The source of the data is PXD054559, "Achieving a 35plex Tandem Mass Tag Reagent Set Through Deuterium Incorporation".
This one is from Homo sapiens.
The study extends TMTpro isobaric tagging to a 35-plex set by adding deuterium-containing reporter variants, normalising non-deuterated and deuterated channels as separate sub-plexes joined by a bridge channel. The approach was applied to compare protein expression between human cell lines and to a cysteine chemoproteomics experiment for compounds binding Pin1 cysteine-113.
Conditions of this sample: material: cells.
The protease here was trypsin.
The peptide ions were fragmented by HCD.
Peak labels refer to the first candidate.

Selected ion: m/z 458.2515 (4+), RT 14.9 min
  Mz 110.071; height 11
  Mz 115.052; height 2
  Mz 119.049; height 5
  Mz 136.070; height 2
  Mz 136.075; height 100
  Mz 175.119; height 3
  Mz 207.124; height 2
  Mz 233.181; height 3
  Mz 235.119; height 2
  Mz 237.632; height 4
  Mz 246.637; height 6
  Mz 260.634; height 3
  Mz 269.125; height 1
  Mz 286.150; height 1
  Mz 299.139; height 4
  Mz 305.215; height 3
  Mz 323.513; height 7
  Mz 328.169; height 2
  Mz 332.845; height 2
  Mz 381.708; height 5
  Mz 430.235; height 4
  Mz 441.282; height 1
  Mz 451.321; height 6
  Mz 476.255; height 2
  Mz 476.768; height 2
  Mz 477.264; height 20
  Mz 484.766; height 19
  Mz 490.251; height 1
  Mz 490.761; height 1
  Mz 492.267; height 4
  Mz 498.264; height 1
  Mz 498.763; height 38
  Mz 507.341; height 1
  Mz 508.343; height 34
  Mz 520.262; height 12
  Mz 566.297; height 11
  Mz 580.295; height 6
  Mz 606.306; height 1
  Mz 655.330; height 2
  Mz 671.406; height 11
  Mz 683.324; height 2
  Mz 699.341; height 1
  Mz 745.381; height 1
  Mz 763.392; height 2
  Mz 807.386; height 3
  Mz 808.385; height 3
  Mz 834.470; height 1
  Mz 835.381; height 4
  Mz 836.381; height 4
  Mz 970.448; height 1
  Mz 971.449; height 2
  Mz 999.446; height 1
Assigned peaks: 451.321 is y1+; 508.343 is y2+; 671.406 is y3+; 834.470 is y4+; 490.251 is y9+++; 477.264 is b2+; 606.306 is b3+; 381.708 is b4++; 430.235 is b5++; 498.763 is b6++; 332.845 is b6+++; 580.295 is b7++; 745.381 is b4-NH3+; 207.124 is int. PH-CO; 235.119 is int. PH; 286.150 is int. ER; 520.262 is int. ERPH; 110.071 is Imm-H; 136.075 is Imm-Y; 305.215 is whole tag
Possible sequences:
1) [+304.2071]-GDERPHYYGK[+304.2071] (confident)
Elemental formula: C70[13C]14H126N18[15N]4O23
Mass error: +2.8 ppm
Share of listed intensity explained: 71%
Protein match: Choline transporter-like protein 2 (SLC44A2, Q8IWA5)
Location: 2-11
Protein's organism: Homo sapiens
Measured neutral mass: 1828.977 Da